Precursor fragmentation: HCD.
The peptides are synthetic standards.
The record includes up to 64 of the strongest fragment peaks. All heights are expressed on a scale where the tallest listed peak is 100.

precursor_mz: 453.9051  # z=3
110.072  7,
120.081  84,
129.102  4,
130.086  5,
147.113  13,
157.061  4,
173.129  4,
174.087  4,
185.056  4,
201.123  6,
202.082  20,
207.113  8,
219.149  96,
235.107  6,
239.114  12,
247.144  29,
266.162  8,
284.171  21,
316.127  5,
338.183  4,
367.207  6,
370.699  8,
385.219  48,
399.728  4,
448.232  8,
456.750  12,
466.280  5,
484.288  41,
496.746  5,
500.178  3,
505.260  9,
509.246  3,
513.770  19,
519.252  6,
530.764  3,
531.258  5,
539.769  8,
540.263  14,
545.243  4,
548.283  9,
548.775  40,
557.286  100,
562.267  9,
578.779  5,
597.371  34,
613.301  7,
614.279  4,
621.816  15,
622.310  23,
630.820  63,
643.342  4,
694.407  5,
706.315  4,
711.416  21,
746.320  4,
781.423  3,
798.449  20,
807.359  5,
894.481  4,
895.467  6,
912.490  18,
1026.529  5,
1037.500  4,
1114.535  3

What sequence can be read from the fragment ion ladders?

The 3+ precursor ion, m/z 453.9051, has neutral mass 1358.693 Da.

y ions read from the C-terminal end; the starting point is water plus a proton (19.018):
y1 147.113: +128.095 = K
y2 284.171: +137.058 = H
y3 385.219: +101.048 = T
y4 484.288: +99.069 = V
y5 597.371: +113.083 = L/I
y6 711.416: +114.045 = N
y7 798.449: +87.033 = S
y8 912.490: +114.041 = N
y9 1026.529: +114.039 = N
What remains between the final y ion and the whole peptide (MH+)? 333.17 = an unresolved gap

b ladder from the N-terminus, baseline proton = 1.007:
b2 247.144: +246.137 = a gap consistent with F + V
b ion 562.267: +315.123 = a gap consistent with E + W

b 247.144 plus y 1026.529 differs from the neutral mass plus two protons by 87.04 = S

The steps fix <gap 246.137>SNNSNLVTHK, where a mass stands for residues that they leave open. Any L could be I.

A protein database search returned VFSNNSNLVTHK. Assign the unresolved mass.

246.137 Da is VF, whose residues add up to 246.137.
Calculated mass 1358.694 Da; observed 1358.693 Da.

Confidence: 0.99
Peak annotations: 147.113 (y1) | 284.171 (y2) | 385.219 (y3) | 484.288 (y4) | 597.371 (y5) | 711.416 (y6) | 798.449 (y7) | 399.728 (y7^2+) | 912.490 (y8) | 456.750 (y8^2+) | 1026.529 (y9) | 513.770 (y9^2+) | 557.286 (y10^2+) | 630.820 (y11^2+) | 247.144 (b2) | 562.267 (b5) | 129.102 (y1-H2O) | 130.086 (y1-NH3) | 266.162 (y2-H2O) | 367.207 (y3-H2O) | 466.280 (y4-H2O) | 781.423 (y7-NH3) | 894.481 (y8-H2O) | 895.467 (y8-NH3) | 505.260 (y9-NH3^2+) | 548.283 (y10-H2O^2+) | 548.775 (y10-NH3^2+) | 621.816 (y11-H2O^2+) | 622.310 (y11-NH3^2+) | 219.149 (a2) | 448.232 (prec-NH3^3+) | 173.129 (int VT-CO) | 174.087 (int SN-CO) | 201.123 (int VT) | 202.082 (int SN) | 207.113 (int FS-CO) | 235.107 (int FS) | 239.114 (int TH) | 316.127 (int SNN) | 338.183 (int VTH) | 110.072 (immonium H) | 120.081 (immonium F)